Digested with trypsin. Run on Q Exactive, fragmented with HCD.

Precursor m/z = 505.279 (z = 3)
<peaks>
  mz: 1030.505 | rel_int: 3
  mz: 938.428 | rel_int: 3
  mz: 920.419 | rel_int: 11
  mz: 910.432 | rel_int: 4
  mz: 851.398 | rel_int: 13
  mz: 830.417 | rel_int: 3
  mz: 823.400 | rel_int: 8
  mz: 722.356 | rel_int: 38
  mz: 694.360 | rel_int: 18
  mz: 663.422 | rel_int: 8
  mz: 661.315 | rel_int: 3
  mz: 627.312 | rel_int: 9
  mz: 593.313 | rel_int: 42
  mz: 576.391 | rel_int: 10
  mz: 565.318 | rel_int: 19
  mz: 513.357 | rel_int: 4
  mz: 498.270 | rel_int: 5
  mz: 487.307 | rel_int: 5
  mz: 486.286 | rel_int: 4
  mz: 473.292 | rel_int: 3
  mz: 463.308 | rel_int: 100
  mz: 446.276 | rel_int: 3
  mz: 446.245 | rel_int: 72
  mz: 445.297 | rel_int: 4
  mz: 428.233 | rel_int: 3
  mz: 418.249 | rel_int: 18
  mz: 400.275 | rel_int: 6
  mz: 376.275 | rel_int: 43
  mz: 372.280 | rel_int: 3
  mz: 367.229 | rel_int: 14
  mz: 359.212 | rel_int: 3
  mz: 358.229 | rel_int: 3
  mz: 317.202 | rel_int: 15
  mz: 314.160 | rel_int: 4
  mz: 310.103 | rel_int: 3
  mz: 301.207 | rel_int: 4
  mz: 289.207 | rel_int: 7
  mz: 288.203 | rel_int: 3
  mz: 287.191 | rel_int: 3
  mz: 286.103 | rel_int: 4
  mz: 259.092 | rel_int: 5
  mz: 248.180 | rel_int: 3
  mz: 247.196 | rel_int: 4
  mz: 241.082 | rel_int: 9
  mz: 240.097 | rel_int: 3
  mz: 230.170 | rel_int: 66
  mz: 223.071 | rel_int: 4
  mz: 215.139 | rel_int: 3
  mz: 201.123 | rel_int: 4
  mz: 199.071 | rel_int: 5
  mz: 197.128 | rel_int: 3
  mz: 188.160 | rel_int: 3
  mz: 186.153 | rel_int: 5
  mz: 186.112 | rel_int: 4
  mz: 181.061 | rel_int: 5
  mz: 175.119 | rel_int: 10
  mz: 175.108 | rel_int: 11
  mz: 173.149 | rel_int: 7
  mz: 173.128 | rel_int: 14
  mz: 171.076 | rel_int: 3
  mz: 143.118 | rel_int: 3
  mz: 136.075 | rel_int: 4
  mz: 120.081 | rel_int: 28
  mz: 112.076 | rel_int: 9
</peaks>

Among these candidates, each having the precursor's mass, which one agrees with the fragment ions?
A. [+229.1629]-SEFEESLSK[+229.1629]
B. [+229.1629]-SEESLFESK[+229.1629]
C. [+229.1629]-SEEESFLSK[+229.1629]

[+229.1629]-SEFEESLSK[+229.1629], choice A.

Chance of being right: 99%
Interpreted peaks: 120.081 -> Imm-F, 173.128 -> int. SL-CO, 201.123 -> int. SL, 230.170 -> whole tag, 241.082 -> int. EE-H2O, 259.092 -> int. EE, 289.207 -> a1, 317.202 -> b1, 376.275 -> y1, 418.249 -> a2, 428.233 -> b2-H2O, 445.297 -> y2-H2O, 446.245 -> b2, 446.276 -> y2-NH3, 463.308 -> y2, 565.318 -> a3, 576.391 -> y3, 593.313 -> b3, 663.422 -> y4, 694.360 -> a4, 722.356 -> b4, 823.400 -> a5, 851.398 -> b5, 910.432 -> a6, 920.419 -> b6-H2O, 938.428 -> b6